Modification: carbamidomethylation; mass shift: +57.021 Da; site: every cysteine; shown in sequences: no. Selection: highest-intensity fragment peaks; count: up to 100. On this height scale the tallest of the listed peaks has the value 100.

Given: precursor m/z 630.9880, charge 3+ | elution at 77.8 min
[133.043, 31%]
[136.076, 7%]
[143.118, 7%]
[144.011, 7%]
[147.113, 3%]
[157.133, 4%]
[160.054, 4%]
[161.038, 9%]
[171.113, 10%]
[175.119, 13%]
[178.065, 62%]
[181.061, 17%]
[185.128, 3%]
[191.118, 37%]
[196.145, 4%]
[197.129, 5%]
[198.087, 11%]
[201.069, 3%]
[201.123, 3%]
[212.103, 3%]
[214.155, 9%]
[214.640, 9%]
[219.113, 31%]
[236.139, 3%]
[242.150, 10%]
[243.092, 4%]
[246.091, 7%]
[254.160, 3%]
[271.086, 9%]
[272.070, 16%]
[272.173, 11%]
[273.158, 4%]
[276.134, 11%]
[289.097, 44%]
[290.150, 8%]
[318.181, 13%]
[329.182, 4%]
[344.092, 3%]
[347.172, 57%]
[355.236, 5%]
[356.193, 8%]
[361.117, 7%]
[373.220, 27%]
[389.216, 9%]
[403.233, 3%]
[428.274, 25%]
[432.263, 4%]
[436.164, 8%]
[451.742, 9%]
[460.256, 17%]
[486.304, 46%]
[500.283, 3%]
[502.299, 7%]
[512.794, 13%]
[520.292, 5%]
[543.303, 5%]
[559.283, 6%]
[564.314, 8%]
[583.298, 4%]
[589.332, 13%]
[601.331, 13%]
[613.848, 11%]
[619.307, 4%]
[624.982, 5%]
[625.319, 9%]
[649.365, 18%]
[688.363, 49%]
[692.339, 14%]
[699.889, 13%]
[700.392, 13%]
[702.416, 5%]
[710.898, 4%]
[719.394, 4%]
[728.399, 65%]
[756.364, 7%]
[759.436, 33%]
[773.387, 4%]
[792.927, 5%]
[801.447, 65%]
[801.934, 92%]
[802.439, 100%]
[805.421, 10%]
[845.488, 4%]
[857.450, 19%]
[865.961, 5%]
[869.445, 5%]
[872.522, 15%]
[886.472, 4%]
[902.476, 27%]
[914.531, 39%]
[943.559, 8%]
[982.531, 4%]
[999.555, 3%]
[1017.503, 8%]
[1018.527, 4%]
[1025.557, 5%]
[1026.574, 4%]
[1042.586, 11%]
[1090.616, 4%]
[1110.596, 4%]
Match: CQFGTAVQLLTEDRPR
Estimated probability: 99%
Next best: none
Modified residues: only the fixed ones; Elemental formula: C80H131N25O26S; Calculated monoisotopic mass: 1889.9418 Da; Precursor mass error: +0.2 ppm; Intensity explained: 40%; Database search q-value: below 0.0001; Protein: Transferase hexapeptide repeat containing protein (Pden_1750, A1B2V3); Location: 98-113; Neutral mass: 1889.942 Da
Peaks accounted for: [(133.043, "a1"), (175.119, "y1"), (214.640, "y3²⁺"), (254.160, "y2-H2O"), (271.086, "b2-H2O"), (272.070, "b2-NH3"), (272.173, "y2"), (289.097, "b2"), (329.182, "internal-GTAV"), (355.236, "internal-QLL"), (428.274, "y3"), (436.164, "b3"), (500.283, "y8²⁺"), (543.303, "y4"), (564.314, "y9²⁺"), (613.848, "y10²⁺"), (624.982, "precursor-H2O³⁺"), (625.319, "precursor-NH3³⁺"), (649.365, "y11²⁺"), (699.889, "y12²⁺"), (700.392, "y12²⁺+i"), (719.394, "y13-H2O²⁺"), (728.399, "y13²⁺"), (756.364, "y6-NH3"), (773.387, "y6"), (792.927, "y14-H2O²⁺"), (801.934, "y14²⁺"), (802.439, "y14²⁺+i"), (857.450, "y15-NH3²⁺"), (865.961, "y15²⁺"), (869.445, "y7-NH3"), (886.472, "y7"), (982.531, "y8-NH3"), (999.555, "y8"), (1110.596, "y9-NH3")]
Another precursor seems to contribute: AFQIISDIPTR (2+, m/z 630.85): b2 219.113, b3 347.172, y3 373.220, b4 460.256, y4 486.304, y5 601.331, y6 688.363, y7 801.447, y8 914.531, y9 1042.586

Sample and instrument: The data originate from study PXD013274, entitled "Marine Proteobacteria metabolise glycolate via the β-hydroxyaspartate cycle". Sample organism: Paracoccus denitrificans PD1222. The sample: strain: PD1222; material: cells; time: mid-exponential phase; extract: SDS lysate, tryptic peptides (SP3). The digest was prepared with trypsin. MS/MS acquired on Q Exactive.